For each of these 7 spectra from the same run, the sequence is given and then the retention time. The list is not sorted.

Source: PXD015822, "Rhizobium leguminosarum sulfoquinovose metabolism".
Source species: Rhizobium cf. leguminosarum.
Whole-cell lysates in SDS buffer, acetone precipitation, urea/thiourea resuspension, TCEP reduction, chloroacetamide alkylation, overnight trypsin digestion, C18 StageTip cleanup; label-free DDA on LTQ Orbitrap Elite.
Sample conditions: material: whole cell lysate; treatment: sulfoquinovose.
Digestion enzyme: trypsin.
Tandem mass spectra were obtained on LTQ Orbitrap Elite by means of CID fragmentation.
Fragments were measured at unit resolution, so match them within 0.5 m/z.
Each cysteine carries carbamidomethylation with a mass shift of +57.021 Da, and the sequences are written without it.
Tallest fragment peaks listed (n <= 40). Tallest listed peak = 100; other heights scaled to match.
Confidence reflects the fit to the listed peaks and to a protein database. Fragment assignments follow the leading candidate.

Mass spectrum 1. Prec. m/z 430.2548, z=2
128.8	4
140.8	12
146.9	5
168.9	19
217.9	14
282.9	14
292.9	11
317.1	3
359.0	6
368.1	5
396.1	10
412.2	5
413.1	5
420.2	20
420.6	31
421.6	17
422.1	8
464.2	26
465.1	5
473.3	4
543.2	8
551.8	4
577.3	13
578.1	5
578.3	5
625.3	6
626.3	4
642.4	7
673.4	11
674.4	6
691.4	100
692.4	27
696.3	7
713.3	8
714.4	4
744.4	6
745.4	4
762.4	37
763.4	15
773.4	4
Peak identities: {"y2": 217.9, "y3": 317.1, "y4": 464.2, "y5": 577.3, "y6": 691.4, "y7": 762.4, "b2": 168.9, "b3": 282.9, "b4": 396.1, "b5": 543.2, "b6": 642.4, "b7": 713.3, "y7-H2O": 744.4, "b6-NH3": 625.3, "b7-NH3": 696.3, "precursor-NH3²⁺": 422.1, "y4+i": 465.1, "y6+i": 692.4, "b7+i": 714.4, "y7+i": 763.4}
Best match: PANLFVAK (confidence 99%)
RT (min): 34.5

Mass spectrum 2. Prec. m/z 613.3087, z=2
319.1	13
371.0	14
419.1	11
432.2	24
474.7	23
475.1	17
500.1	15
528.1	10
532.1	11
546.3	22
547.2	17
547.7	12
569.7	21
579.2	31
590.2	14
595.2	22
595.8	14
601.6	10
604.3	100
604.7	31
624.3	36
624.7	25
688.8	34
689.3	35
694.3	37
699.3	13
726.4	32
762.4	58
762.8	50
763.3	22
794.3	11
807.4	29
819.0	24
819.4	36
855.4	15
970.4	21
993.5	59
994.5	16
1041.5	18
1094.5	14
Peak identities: {"y4": 432.2, "y5": 547.2, "y6": 694.3, "y7": 807.4, "y9": 993.5, "y10": 1094.5, "y10²⁺": 547.7, "b4": 419.1, "b5": 532.1, "b7": 794.3, "precursor-H2O²⁺": 604.3, "y9+i": 994.5}
Best match: MTGELFDVVSK (confidence 99%)
RT (min): 66.3

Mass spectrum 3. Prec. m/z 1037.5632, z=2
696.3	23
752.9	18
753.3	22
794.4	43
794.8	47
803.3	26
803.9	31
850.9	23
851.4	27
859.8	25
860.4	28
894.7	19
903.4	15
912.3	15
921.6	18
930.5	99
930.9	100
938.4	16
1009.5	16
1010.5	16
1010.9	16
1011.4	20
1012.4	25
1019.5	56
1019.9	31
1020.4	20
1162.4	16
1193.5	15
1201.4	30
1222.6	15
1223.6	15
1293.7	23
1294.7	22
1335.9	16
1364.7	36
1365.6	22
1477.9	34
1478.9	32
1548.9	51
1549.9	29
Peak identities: {"y18²⁺": 930.9, "b9": 1012.4, "b11": 1222.6, "b12": 1293.7, "b13": 1364.7, "b14": 1477.9, "b15": 1548.9, "b12+i": 1294.7, "b13+i": 1365.6, "b14+i": 1478.9, "b15+i": 1549.9}
Best match: TIPTYVVTHPLAALAGLSSY (confidence 99%)
RT (min): 111.0

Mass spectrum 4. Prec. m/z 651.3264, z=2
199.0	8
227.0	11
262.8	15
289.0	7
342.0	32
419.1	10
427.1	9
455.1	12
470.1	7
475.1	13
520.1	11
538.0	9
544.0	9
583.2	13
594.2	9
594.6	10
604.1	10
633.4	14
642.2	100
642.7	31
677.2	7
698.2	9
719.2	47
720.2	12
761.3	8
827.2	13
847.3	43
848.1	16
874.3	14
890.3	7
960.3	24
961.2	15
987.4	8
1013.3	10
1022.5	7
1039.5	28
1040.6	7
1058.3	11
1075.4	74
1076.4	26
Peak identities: {"y2": 289.0, "y3": 475.1, "y4": 604.1, "y5": 719.2, "y6": 847.3, "y7": 960.3, "y8": 1075.4, "y8²⁺": 538.0, "y9²⁺": 594.6, "b2": 227.0, "b3": 342.0, "b4": 455.1, "b5": 583.2, "b6": 698.2, "b7": 827.2, "b8": 1013.3, "y8-NH3": 1058.3, "a2": 199.0, "a4": 427.1, "precursor-H2O²⁺": 642.2, "y5+i": 720.2, "y6+i": 848.1, "y7+i": 961.2, "y8+i": 1076.4}
Best match: ILDLQDEWNR (confidence 99%)
RT (min): 66.0

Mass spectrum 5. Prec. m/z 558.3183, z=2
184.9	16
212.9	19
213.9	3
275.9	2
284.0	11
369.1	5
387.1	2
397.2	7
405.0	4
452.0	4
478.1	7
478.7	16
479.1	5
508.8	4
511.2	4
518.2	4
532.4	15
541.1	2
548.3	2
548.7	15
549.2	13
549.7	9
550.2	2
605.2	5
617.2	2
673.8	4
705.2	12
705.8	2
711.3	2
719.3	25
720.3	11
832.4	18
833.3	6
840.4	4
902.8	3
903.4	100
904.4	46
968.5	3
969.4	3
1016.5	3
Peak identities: {"y2": 275.9, "y3": 405.0, "y4": 518.2, "y5": 605.2, "y6": 719.3, "y7": 832.4, "y8": 903.4, "y9": 1016.5, "y9²⁺": 508.8, "b2": 212.9, "b3": 284.0, "b4": 397.2, "b5": 511.2, "b7": 711.3, "b8": 840.4, "b9": 969.4, "y3-H2O": 387.1, "a4": 369.1, "precursor-H2O²⁺": 549.2, "y6+i": 720.3, "y7+i": 833.3, "y8+i": 904.4}
Best match: VIAINSIEEK (confidence 99%)
RT (min): 42.3

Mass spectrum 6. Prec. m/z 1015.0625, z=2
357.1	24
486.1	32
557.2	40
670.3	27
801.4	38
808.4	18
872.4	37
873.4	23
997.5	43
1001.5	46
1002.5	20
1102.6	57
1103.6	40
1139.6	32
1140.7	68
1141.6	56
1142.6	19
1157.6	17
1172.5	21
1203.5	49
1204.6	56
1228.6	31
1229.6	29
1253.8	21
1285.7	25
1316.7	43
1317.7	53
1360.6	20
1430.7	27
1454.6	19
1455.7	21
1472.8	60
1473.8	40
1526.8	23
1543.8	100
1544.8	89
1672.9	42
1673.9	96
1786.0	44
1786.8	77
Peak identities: {"y3": 357.1, "y4": 486.1, "y5": 557.2, "y6": 670.3, "y7": 801.4, "y8": 872.4, "y9": 1001.5, "y10": 1102.6, "y11": 1203.5, "y12": 1316.7, "b12": 1157.6, "b13": 1228.6, "b15": 1472.8, "b16": 1543.8, "b17": 1672.9, "b18": 1786.0, "b9-H2O": 808.4, "b12-H2O": 1139.6, "b15-H2O": 1454.6, "b15-NH3": 1455.7, "b16-NH3": 1526.8, "y8+i": 873.4, "y9+i": 1002.5, "y10+i": 1103.6, "b13+i": 1229.6, "b15+i": 1473.8, "b16+i": 1544.8}
Best match: AASVASLLITTEAMIAELPK (confidence 99%)
RT (min): 119.0

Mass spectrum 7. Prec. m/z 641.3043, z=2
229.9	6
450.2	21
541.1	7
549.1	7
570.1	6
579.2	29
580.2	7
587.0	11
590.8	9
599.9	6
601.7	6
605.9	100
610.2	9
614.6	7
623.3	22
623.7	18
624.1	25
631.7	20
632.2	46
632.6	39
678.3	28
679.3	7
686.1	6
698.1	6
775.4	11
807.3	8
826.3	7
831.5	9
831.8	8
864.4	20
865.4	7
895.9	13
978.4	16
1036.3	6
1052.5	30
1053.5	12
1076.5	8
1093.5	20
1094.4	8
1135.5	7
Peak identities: {"y4": 450.2, "y5": 579.2, "y6": 678.3, "y7": 807.3, "y8": 864.4, "y9": 978.4, "y10": 1093.5, "y11²⁺": 590.8, "b10": 1036.3, "b11": 1135.5, "y10-NH3": 1076.5, "b6-NH3": 587.0, "b7-NH3": 686.1, "precursor-H2O²⁺": 632.2, "y5+i": 580.2, "y6+i": 679.3, "y8+i": 865.4, "y10+i": 1094.4}
Best match: TSDNGEVEGFVK (confidence 90%)
RT (min): 35.3